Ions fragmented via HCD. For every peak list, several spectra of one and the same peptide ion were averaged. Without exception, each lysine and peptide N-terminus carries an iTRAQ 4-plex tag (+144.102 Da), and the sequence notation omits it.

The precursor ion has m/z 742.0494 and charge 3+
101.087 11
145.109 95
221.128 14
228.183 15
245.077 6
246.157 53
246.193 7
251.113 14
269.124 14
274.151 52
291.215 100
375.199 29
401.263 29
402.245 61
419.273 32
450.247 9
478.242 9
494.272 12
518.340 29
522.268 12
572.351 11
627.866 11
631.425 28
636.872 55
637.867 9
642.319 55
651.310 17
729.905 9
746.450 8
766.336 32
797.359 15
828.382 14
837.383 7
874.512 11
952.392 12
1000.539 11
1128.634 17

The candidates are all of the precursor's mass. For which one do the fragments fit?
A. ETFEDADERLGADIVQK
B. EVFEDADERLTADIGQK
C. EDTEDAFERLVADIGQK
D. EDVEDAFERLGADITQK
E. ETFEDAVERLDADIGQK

A - ETFEDADERLGADIVQK. Matching b and y ions: 16 for A, 4 for B, 7 for C, 4 for D and 9 for E.

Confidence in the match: 99%
Explained peaks:
mz,ion
145.11,intact tag
245.08,internal ED
246.16,a1
274.15,b1
291.22,y1
375.20,b2
401.26,y2-H2O
402.25,y2-NH3
419.27,y2
494.27,a3
518.34,y3
522.27,b3
572.35,y9++
627.87,y10-H2O++
631.43,y4
636.87,y10++
651.31,b4
729.91,y12++
746.45,y5
766.34,b5
797.36,b13++
874.51,y7
952.39,b7